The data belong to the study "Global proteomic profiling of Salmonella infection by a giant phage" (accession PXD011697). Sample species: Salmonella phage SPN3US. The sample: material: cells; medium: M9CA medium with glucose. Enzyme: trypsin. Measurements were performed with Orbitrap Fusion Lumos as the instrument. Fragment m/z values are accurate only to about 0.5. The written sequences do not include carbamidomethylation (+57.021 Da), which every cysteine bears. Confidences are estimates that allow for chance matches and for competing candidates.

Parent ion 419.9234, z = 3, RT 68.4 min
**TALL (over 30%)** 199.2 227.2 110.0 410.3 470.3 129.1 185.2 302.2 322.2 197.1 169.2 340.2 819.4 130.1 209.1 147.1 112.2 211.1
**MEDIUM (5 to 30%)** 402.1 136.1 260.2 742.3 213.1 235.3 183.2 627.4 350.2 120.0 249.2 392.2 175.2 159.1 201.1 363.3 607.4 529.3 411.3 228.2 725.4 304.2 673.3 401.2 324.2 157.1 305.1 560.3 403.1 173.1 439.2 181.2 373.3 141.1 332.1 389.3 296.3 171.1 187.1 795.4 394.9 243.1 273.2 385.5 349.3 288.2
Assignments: 147.1 [y(1)]; 260.2 [y(2)]; 373.3 [y(3)]; 187.1 [y(3)^2]; 470.3 [y(4)]; 607.4 [y(5)]; 304.2 [y(5)^2]; 819.4 [y(7)]; 410.3 [y(7)^2]; 560.3 [y(10)^2]; 227.2 [b(2)]; 340.2 [b(3)]; 439.2 [b(4)]; 394.9 [b(7)^2]; 129.1 [y(1)-18]; 243.1 [y(2)-17]; 209.1 [b(2)-18]; 322.2 [b(3)-18]; 112.2 [a(1)]; 199.2 [a(2)]; 110.0 [H immonium]
Sequence: (+26.02)-LSIVPDHPLLK (confidence 85%)
Calculated mass: 1256.7493 Da
Precursor mass error: -0.7 ppm
Bonds covered: 9 of 10
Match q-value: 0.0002
Order not fixed by the main ion series: P5-D6